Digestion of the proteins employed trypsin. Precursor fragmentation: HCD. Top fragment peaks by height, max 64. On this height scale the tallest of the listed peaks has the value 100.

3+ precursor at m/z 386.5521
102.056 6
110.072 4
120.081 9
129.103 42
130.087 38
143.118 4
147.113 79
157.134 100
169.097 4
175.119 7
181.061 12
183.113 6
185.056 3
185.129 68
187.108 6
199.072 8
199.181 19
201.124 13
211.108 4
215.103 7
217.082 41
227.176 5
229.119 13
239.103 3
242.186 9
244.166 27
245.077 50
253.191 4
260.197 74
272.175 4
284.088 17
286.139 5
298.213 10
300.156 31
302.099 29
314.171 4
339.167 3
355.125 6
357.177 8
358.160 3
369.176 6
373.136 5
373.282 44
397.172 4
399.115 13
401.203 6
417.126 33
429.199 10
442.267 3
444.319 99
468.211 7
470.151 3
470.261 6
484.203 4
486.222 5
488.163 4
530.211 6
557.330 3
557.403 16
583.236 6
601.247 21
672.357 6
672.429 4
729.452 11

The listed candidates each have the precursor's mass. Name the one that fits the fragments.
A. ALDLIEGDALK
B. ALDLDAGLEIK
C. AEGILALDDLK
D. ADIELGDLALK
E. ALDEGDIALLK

Best fit: E
b and y ions matched to peaks: 4 for A, 4 for B, 2 for C, 6 for D and 12 for E.

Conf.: 0.99
Peaks accounted for:
imm E 102.06
y1-H2O 129.10
y1-NH3 130.09
y1 147.11
a2 157.13
b2 185.13
int LL-CO 199.18
int LD-CO 201.12
int DE-CO 217.08
int LL 227.18
int LD 229.12
y2-H2O 242.19
int DE 245.08
y2 260.20
int DEG-H2O 284.09
int GDI 286.14
int IAL 298.21
b3 300.16
int DEG 302.10
int GDIA 357.18
int LDE 358.16
y3 373.28
a4 401.20
int DEGD 417.13
b4 429.20
y4 444.32
b5-H2O 468.21
b5 486.22
y5 557.40
b6-H2O 583.24
b6 601.25
y6 672.43
y7 729.45